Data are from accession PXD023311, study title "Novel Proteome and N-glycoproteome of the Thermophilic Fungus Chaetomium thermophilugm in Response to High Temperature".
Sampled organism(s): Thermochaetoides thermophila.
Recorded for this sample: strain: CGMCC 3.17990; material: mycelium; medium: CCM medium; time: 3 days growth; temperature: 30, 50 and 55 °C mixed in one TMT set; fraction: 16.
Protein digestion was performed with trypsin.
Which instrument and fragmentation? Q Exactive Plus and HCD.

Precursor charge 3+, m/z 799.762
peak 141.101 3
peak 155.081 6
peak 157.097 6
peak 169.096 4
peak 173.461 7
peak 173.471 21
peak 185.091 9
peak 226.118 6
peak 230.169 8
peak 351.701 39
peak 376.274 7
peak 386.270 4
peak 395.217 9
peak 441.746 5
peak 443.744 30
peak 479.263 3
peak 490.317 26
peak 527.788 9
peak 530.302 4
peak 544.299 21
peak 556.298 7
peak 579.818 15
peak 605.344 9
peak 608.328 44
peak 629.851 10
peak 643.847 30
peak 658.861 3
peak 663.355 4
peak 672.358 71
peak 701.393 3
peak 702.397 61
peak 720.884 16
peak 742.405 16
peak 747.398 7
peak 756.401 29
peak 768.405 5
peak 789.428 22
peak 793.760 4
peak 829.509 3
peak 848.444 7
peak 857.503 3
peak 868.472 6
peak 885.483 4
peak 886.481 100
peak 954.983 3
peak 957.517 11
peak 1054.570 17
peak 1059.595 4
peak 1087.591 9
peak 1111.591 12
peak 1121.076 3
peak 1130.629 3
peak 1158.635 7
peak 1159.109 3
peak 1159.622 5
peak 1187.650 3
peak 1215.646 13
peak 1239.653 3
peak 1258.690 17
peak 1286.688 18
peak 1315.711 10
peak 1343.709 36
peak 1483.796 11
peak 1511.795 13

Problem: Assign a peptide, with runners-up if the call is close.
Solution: (+229.16)-RPTSSVTEAGAGPAPSPDNK(+229.16)
Confidence in the match: confident, 99%

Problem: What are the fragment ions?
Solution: 886.481 y6, 672.358 b12²⁺, 702.397 y4, 608.328 b10²⁺, 351.701 y4²⁺, 1343.709 b12, 443.744 y6²⁺, 643.847 b11²⁺, 756.401 b14²⁺, 490.317 y2, 789.428 y5, 544.299 b8²⁺, 1286.688 b11, 1258.690 a11, 1054.570 y8, 720.884 b13²⁺, 579.818 b9²⁺, 1215.646 b10, 1511.795 b14, 1111.591 y9, 1483.796 a14, 957.517 y7, 1315.711 a12, 185.091 internal-PS, 1087.591 b8, 527.788 y8²⁺, 395.217 y5²⁺, 605.344 y3, 230.169 tag ion, 1158.635 b9, 556.298 y9²⁺, 376.274 y1, 747.398 b14-H2O²⁺, 848.444 b16²⁺, 226.118 internal-AGP, 155.081 internal-GP, 868.472 y6-H2O, 157.097 internal-PS-CO, 663.355 b12-H2O²⁺, 386.270 b1, 793.760 parent-H2O³⁺, 169.096 internal-PA, 1059.595 a8, 857.503 b6, 829.509 a6, 479.263 y7²⁺, 1130.629 a9, 1239.653 y11, 1187.650 a10, 141.101 internal-PA-CO

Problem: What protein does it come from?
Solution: Diphthine--ammonia ligase (CTHT_0009350, G0S0A7, Chaetomium thermophilum), residues 163 to 182.

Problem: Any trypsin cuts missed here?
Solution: Zero missed sites.